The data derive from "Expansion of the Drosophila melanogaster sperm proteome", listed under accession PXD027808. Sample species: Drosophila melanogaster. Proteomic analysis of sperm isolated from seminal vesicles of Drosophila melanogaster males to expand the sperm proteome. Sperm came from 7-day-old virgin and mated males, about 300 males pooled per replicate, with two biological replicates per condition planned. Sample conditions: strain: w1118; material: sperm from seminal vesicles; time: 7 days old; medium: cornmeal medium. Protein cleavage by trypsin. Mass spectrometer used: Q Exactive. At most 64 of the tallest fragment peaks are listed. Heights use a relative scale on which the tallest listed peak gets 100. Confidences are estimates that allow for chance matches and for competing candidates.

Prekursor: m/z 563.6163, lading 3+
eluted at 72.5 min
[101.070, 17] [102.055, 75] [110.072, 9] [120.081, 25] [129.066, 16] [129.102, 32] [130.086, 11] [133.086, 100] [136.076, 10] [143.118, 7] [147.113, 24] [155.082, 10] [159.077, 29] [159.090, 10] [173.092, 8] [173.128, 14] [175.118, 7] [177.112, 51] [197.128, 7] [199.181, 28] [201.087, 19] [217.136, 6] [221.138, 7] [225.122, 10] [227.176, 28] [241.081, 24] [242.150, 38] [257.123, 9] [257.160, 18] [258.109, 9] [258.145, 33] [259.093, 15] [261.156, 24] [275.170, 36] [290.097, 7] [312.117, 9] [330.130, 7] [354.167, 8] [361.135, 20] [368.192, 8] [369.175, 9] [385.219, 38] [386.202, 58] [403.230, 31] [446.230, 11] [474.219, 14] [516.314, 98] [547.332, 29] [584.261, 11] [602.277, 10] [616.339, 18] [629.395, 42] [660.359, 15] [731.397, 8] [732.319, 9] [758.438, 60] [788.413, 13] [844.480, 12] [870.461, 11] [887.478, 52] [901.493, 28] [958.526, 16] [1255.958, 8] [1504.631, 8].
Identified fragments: 147.11 (y1 +K) | 275.17 (y2 +Q) | 403.23 (y3 +Q) | 516.31 (y4 +L) | 629.40 (y5 +L) | 758.44 (y6 +E) | 887.48 (y7 +E) | 958.53 (y8 +A) | 159.08 (b2 +AS) | 361.14 (b4 +SD) | 474.22 (b5 +L) | 602.28 (b6 +Q) | 129.10 (y1-H2O) | 130.09 (y1-NH3) | 257.16 (y2-H2O) | 258.15 (y2-NH3) | 385.22 (y3-H2O) | 386.20 (y3-NH3) | 870.46 (y7-NH3) | 584.26 (b6-H2O) | 290.10 (int SSD) | 312.12 (int EAE-H2O) | 330.13 (int EAE) | 101.07 (imm(Q)) | 102.06 (imm(E))
Candidate: ASSDLQEAEELLQQK
Certainty: 0.99
Mass error: +0.4 ppm | Intensity explained: 53% | Bond coverage: 12 of 14 | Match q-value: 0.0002 | From protein: Male fertility factor kl3 (kl-3, A8Y5B7) | Location: 3403-3417 | Species: Drosophila melanogaster | Neutral mass: 1687.827 Da | Order not fixed by the main ion series: A1-S2, S3-D4